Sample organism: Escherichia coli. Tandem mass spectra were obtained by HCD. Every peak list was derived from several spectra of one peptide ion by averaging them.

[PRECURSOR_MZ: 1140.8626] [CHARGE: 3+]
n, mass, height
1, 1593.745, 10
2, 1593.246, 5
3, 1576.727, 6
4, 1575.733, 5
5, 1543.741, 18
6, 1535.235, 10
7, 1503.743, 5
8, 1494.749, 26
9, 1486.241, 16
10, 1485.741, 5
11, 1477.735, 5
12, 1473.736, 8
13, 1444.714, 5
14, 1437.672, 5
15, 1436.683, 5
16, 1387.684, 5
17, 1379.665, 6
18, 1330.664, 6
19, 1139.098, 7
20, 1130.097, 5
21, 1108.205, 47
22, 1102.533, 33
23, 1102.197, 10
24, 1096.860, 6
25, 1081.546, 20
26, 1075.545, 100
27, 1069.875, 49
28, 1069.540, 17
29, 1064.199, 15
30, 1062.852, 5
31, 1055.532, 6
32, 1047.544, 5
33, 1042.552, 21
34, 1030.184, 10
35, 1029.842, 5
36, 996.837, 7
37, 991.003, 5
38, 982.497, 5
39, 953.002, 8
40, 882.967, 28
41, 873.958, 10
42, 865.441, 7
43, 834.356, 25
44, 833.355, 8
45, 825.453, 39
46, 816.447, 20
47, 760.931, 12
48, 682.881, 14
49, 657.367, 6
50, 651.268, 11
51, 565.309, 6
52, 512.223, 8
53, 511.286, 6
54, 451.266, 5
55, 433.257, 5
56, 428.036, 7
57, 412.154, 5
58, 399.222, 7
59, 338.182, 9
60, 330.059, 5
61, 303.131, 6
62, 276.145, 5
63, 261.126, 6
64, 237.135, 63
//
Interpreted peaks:
657.367	y6
511.286	y9++ +AHR
682.881	y12++ +PFV
760.931	y13++ +R
825.453	y14++ +E
882.967	y15++ +D
991.003	y17++ +TD
1047.544	y18++ +I
237.135	b2 +HV
338.182	b3 +T
451.266	b4 +L
565.309	b5 +N
816.447	y14-H2O++
873.958	y15-H2O++
982.497	y17-NH3++
1436.683	y25-H3PO4++
1543.741	y27-H3PO4++
433.257	b4-H2O
1108.205	precursor-H3PO4+++
ID: HVTLNGS(+79.97)EES(+79.97)IITDDERPFVAHRPSAVQR (high)
Theoretical neutral mass: 3419.5661 Da
Residues the ladder does not order: H1-V2, G6-I11, T13-D14, P18-V20, A21-R23, P24-R29